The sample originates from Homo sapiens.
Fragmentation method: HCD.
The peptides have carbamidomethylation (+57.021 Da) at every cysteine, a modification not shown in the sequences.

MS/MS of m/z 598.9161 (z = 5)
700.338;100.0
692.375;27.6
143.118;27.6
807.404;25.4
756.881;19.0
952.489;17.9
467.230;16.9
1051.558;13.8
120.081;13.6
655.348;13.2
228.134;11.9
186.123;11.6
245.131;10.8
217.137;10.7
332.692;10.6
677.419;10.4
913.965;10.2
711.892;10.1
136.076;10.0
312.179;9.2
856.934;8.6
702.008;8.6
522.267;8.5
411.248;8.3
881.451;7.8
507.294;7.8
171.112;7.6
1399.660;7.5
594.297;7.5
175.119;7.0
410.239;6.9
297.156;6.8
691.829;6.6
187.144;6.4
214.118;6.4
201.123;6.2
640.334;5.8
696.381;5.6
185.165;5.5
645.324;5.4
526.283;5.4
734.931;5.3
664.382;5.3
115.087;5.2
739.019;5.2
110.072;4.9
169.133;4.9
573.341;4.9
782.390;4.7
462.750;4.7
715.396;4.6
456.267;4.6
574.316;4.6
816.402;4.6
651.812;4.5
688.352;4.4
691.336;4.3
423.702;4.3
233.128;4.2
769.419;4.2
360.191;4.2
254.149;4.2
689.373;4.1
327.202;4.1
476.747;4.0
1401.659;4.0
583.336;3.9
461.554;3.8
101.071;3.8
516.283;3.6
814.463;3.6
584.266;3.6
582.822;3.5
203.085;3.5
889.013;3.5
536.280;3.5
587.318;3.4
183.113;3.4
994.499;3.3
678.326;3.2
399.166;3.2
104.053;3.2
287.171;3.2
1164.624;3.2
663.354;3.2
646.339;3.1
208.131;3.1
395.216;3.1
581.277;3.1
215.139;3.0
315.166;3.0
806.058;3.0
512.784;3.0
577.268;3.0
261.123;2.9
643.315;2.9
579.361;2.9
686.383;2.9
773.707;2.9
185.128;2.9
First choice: GIDIHGVPYVINVTLPDEKQN[Deamidated]YVHRI
Est. probability: 50%
Could also be: GIDIHGVPYVINVTLPDEKQ[Deamidated]NYVHRI, 40%
The site of the modification is ambiguous.
From protein: ATP-dependent RNA helicase DDX1 (DDX1, Q92499); Protein positions: 578-603
Peak labels (top candidate): [(101.071, "immonium Q"), (110.072, "immonium H"), (136.076, "immonium Y"), (143.118, "a2"), (171.112, "b2"), (183.113, "int. VT-H2O"), (186.123, "int. NV-CO"), (187.144, "int. TL-CO"), (201.123, "int. VT"), (214.118, "int. NV"), (215.139, "int. TL"), (228.134, "int. IN"), (233.128, "int. PY-CO"), (254.149, "int. GVP"), (261.123, "int. PY"), (297.156, "b6^2+"), (315.166, "int. NVT"), (327.202, "int. VIN"), (360.191, "int. VPY"), (395.216, "b8^2+"), (467.230, "y11^3+"), (476.747, "b9^2+"), (507.294, "y4-NH3"), (526.283, "b10^2+"), (536.280, "b5"), (582.822, "b11^2+"), (587.318, "int. PYVIN"), (643.315, "y10-NH3^2+"), (686.383, "int. PYVINV"), (689.373, "b13^2+"), (691.336, "y11-H2O^2+"), (691.829, "y11-NH3^2+"), (692.375, "b7"), (700.338, "y11^2+"), (756.881, "y12^2+"), (807.404, "y13^2+"), (913.965, "y15^2+"), (952.489, "b9"), (1051.558, "b10"), (1164.624, "b11")]